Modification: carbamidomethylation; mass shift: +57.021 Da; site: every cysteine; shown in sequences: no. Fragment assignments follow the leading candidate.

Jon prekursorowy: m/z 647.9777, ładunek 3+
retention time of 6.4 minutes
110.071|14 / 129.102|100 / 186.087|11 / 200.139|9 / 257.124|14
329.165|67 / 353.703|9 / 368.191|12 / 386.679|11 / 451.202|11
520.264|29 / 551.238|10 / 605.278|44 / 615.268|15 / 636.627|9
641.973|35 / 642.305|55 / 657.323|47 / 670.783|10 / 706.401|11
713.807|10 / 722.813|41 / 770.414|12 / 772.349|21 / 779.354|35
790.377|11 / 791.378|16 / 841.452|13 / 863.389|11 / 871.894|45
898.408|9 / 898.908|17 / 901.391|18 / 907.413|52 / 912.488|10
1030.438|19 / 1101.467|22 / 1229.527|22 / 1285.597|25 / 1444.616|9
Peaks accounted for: 520.26 y4, 657.32 y5 +H, 329.17 y5^2+, 772.35 y6 +D, 386.68 y6^2+, 901.39 y7 +E, 451.20 y7^2+, 1030.44 y8 +E, 1101.47 y9 +A, 551.24 y9^2+, 1229.53 y11 +GA, 615.27 y11^2+, 1444.62 y13 +SQ, 722.81 y13^2+, 779.35 y14^2+ +L, 871.89 y16^2+ +GQ, 907.41 y17^2+ +A, 605.28 y17^3+, 200.14 b2 +KA, 770.41 b8, 841.45 b9 +A, 912.49 b10 +A, 1285.60 b13 +EED, 898.41 b17^2+, 129.10 y1-H2O, 670.78 y12-NH3^2+, 713.81 y13-H2O^2+, 863.39 y16-NH3^2+, 898.91 y17-NH3^2+, 368.19 b4-NH3, 641.97 precursor-H2O^3+, 642.31 precursor-NH3^3+, 186.09 internal GQ, 257.12 internal AGQ, 110.07 imm. H
Peptide: KAGQLSQGAAEEDHGCRK (99%)
Calculated mass: 1940.9123 Da
Backbone bonds with an ion: 13 of 17
From protein: C-type mannose receptor 2 (MRC2, Q9UBG0)
Residues: 506-523
Protein's organism: Homo sapiens
Neutral mass: 1940.911 Da

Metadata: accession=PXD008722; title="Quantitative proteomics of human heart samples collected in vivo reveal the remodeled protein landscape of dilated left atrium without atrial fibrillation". This one is from Homo sapiens. Sample conditions: material: right atrium biopsy; clinical group: mitral valve regurgitation; fraction: 8. Cleaved with trypsin. Spectra were acquired by HCD fragmentation; the instrument was Q Exactive.